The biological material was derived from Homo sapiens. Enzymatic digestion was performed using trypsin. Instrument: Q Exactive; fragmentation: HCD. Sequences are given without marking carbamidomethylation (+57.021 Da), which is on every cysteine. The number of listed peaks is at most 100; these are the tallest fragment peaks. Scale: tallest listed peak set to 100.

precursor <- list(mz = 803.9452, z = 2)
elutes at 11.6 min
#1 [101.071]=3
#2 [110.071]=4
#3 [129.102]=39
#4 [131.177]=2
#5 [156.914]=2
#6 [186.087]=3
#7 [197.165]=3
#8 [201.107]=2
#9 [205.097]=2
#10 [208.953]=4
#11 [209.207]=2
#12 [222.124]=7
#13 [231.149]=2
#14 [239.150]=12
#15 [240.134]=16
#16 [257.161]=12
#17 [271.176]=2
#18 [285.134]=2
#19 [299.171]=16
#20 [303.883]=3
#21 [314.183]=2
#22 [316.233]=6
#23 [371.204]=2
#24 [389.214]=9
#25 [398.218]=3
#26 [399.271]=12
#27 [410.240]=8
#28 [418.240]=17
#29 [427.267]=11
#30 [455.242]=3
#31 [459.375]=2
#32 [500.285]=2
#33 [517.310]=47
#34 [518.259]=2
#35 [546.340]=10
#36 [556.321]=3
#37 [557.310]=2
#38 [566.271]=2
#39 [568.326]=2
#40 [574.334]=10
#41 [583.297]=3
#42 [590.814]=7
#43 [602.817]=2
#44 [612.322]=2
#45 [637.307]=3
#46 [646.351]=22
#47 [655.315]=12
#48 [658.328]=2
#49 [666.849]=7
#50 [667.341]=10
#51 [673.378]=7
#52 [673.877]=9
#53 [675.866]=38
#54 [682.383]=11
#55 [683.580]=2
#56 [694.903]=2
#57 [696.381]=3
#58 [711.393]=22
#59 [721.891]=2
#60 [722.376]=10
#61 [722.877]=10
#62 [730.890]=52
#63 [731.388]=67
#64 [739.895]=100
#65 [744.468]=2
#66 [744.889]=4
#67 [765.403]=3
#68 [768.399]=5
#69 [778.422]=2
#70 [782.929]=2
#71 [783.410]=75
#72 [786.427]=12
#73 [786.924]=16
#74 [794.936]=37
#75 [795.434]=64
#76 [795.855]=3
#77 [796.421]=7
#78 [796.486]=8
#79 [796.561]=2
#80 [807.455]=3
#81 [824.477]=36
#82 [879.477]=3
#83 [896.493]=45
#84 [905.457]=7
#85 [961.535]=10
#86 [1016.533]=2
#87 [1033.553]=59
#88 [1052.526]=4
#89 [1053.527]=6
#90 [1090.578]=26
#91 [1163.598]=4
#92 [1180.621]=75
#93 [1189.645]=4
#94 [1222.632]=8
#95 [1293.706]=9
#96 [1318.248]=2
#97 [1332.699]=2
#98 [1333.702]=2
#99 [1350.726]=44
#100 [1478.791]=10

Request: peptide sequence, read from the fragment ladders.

Precursor neutral mass is 1605.876 Da (m/z 803.9452, charge state 2+).

y series (read from the C-terminus; start 19.018, water plus a proton):
y? 418.240: +399.222 = a gap that this step does not resolve
y? 517.310: +99.070 = V
y? 646.351: +129.041 = E
y? 783.410: +137.059 = H
y? 896.493: +113.083 = L/I
y? 1033.553: +137.060 = H
y? 1180.621: +147.068 = F
y? 1293.706: +113.085 = L/I
y? 1350.726: +57.020 = G
y? 1478.791: +128.065 = Q
Intact peptide (MH+) less the final y ion: 128.09 = K

We read the b series from the N-terminus, starting from a proton (1.007):
b2 257.161: +256.154 = a gap, perhaps K + Q
b3 314.183: +57.022 = G
b4 427.267: +113.084 = L/I
b5 574.334: +147.067 = F
b6 711.393: +137.059 = H
b7 824.477: +113.084 = L/I
b8 961.535: +137.058 = H
b9 1090.578: +129.043 = E
b10 1189.645: +99.067 = V
Beyond the last b ion, up to the whole peptide (MH+, less water): 399.23 = a gap that this step does not resolve

From these steps alone: KQGLFHLHEV<399.222>. Read L as L or I.

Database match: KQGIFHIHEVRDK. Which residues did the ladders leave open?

399.222 Da is RDK, whose residues add up to 399.223.
Whole peptide: calculated 1605.874 Da, measured 1605.876.

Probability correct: 99%
Peak annotations: y(12)²⁺ 739.895; y(6) 783.410; y(9) 1180.621; y(12)-NH3²⁺ 731.388; parent-NH3²⁺ 795.434; y(8) 1033.553; b(12)²⁺ 730.890; y(4) 517.310; y(7) 896.493; y(11) 1350.726; y(1)-H2O 129.102; y(11)²⁺ 675.866; parent-H2O²⁺ 794.936; b(7) 824.477; b(9) 1090.578; y(5) 646.351; b(6) 711.393; y(3) 418.240; b(2)-NH3 240.134; internal QGI 299.171; b(2)-H2O 239.150; b(2) 257.161; a(4) 399.271; b(4) 427.267; b(5) 574.334; a(5) 546.340; b(8) 961.535; y(12) 1478.791; b(12)-NH3²⁺ isotope 722.877; b(12)-NH3²⁺ 722.376; y(10) 1293.706; b(11)²⁺ isotope 673.877; b(4)-NH3 410.240; a(7) 796.486; b(11)²⁺ 673.378; y(9)²⁺ 590.814; b(10) 1189.645; y(9)-NH3 1163.598; H immonium 110.071; Q immonium 101.071; internal GIFH 455.242; b(7)-NH3 807.455; internal IFH 398.218; b(5)-H2O 556.321; internal QG 186.087; y(6)-H2O 765.403; b(5)-NH3 557.310; y(8)-NH3 1016.533; internal FH 285.134; b(12)-H2O²⁺ 721.891; y(11)-NH3 1333.702; y(4)-NH3 500.285; internal VRD 371.204; b(3) 314.183